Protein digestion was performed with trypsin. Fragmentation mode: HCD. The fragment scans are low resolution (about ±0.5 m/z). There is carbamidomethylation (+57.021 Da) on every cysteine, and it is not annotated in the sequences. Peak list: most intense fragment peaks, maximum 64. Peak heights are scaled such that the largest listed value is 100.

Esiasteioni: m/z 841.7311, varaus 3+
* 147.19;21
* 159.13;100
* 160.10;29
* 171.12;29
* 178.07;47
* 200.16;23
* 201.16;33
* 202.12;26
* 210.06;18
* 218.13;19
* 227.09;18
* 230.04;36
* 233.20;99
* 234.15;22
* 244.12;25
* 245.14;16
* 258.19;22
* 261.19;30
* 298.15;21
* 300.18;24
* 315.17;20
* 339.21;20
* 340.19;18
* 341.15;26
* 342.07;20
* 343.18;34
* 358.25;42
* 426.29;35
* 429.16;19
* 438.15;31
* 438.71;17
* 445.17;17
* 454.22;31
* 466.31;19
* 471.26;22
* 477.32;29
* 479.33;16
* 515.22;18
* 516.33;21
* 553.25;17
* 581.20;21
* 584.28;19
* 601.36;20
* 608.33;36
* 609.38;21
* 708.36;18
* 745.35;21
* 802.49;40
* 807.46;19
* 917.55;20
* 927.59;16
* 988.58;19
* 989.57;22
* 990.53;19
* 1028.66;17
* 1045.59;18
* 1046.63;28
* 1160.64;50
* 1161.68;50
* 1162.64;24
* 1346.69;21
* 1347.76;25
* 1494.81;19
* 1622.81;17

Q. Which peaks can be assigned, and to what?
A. {"147.19": "y1", "218.13": "y2", "477.32": "y5", "608.33": "y6", "745.35": "y7", "802.49": "y8", "1045.59": "y10", "1160.64": "y11", "581.20": "y11^2", "1346.69": "y13", "1622.81": "y15", "261.19": "b2", "200.16": "y2-18", "201.16": "y2-17", "601.36": "b5-17", "233.20": "a2"}

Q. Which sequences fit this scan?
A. FLQDNIVAEFSVDENGHMSATAK
Assignment confidence: 99%
Other contenders: nothing close

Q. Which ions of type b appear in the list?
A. b2.

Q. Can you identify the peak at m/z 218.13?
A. The peak at m/z 218.13 is assigned to y2, which represents the last 2 residues (AK), charge 1+.